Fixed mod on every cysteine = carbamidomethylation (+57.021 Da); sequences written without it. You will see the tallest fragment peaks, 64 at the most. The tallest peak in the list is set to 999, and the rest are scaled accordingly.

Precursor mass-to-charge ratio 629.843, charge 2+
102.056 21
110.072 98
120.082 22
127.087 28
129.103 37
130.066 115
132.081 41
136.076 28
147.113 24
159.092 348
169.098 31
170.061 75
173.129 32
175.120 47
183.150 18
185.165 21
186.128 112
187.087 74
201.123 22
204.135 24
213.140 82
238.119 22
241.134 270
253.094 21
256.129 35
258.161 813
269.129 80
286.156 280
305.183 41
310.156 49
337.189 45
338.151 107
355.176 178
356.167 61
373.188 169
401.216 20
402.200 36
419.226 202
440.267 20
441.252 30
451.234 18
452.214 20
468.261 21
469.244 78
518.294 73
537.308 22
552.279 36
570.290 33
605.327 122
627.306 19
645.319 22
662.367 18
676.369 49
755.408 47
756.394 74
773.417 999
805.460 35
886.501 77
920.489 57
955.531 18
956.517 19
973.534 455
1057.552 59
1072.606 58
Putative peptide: WVSLPASVNTGK, 0.99
Theoretical neutral mass: 1257.6717 Da; Explained intensity: 71%; Bond coverage: 11 of 11; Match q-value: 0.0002; Protein match: Uncharacterized protein (SRIMR7_17655, A0ABY3Z396)
Marked peaks: 129.103 y1-H2O | 147.113 y1 | 159.092 Imm-W | 169.098 internal-PA | 173.129 internal-SL-CO | 201.123 internal-SL | 204.135 y2 | 238.119 internal-PAS-H2O | 256.129 internal-PAS | 258.161 a2 | 286.156 b2 | 305.183 y3 | 355.176 b3-H2O | 373.188 b3 | 401.216 y4-H2O | 402.200 y4-NH3 | 419.226 y4 | 468.261 b4-H2O | 469.244 internal-PASVN | 518.294 y5 | 570.290 internal-PASVNT | 605.327 y6 | 676.369 y7 | 755.408 y8-H2O | 756.394 y8-NH3 | 773.417 y8 | 886.501 y9 | 955.531 y10-H2O | 973.534 y10 | 1072.606 y11

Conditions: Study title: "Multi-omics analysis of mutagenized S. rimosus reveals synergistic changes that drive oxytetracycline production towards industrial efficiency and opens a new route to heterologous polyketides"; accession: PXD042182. Sample from Streptomyces rimosus subsp. rimosus. Conditions of this sample: material: cells. Protease: trypsin. The instrument was Q Exactive HF. Multiply charged fragments may be listed at their singly charged m/z, since the data were charge-deconvoluted.